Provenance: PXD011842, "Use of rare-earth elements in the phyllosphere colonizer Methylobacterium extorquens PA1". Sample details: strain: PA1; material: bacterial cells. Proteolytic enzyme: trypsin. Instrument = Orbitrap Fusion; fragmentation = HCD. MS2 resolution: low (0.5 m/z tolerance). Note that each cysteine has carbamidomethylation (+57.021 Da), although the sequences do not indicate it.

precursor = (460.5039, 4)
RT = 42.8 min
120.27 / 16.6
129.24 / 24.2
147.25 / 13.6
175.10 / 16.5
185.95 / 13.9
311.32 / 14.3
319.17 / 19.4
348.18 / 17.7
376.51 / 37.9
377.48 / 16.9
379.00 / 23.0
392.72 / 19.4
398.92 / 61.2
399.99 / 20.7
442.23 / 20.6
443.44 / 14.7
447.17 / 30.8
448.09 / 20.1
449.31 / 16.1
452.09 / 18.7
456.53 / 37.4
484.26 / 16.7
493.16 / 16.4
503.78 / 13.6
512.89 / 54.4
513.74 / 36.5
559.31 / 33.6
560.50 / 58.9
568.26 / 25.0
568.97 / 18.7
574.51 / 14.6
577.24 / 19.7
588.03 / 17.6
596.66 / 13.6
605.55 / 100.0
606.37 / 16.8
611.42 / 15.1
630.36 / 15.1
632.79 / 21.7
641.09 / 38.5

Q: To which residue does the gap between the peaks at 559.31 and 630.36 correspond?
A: The two peaks differ by 71.05; this matches alanine (A), residue mass 71.04.

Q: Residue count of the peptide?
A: A total of 17 residues.

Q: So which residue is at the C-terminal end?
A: It is arginine (R).

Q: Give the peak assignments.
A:
y1 175.10
y4 442.23
y7++ 398.92
y9++ 512.89
y10++ 577.24
y11++ 605.55
y12++ 641.09
b5 559.31
b6 630.36

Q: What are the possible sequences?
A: KMGEIAGQLDTPRPLGR
Probability correct: 99%

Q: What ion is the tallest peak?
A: m/z 605.55 is assigned as y11++, that is, the last 11 residues (GQLDTPRPLGR), charge 2+.

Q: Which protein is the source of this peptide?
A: Sel1 domain protein repeat-containing protein (TK0001_2485, A0A2N9ANZ4), residues 173 to 189; it is shared, with other genes numbering 1.

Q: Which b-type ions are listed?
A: b5 and b6.

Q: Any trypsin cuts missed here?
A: 1 missed, following K1.